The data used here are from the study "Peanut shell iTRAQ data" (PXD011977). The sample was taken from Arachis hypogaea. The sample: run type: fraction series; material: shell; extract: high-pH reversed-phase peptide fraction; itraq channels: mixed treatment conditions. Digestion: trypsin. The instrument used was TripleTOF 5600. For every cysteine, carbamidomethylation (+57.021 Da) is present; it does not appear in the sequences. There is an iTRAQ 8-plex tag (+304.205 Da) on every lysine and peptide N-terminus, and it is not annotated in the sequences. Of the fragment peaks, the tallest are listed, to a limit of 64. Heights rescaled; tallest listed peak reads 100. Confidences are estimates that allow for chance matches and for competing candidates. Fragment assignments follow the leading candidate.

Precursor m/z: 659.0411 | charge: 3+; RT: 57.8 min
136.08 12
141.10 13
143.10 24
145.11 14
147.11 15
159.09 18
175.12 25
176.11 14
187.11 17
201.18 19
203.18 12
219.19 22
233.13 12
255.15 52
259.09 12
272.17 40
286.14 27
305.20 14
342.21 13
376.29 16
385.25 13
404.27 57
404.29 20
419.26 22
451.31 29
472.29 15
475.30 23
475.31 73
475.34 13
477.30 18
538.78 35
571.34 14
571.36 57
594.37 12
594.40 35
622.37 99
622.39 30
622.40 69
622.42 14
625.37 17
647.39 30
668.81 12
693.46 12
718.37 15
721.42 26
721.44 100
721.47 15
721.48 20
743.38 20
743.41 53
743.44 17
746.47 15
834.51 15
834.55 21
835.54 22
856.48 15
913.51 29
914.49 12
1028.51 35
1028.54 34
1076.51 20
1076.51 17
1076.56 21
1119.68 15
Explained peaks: 175.12 -> y1; 272.17 -> y2; 385.25 -> y3; 472.29 -> y4; 571.36 -> y5; 743.41 -> y7; 856.48 -> y8; 913.51 -> y9; 1028.54 -> y10; 404.27 -> b1; 475.31 -> b2; 622.39 -> b3; 721.44 -> b4; 834.55 -> b5; 1119.68 -> b8; 255.15 -> y2-NH3; 376.29 -> a1; 594.40 -> a3; 693.46 -> a4; 187.11 -> int. VS; 286.14 -> int. IDG
Shortlist:
#1 VAFVLIDGLGDVSLPR: 0.99
Modifications: only the fixed ones
Molecular formula: C84[13C]7H151N22[15N]O25
Bond coverage: 14 of 15
Taxon: Arachis hypogaea
Precursor neutral mass: 1974.101 Da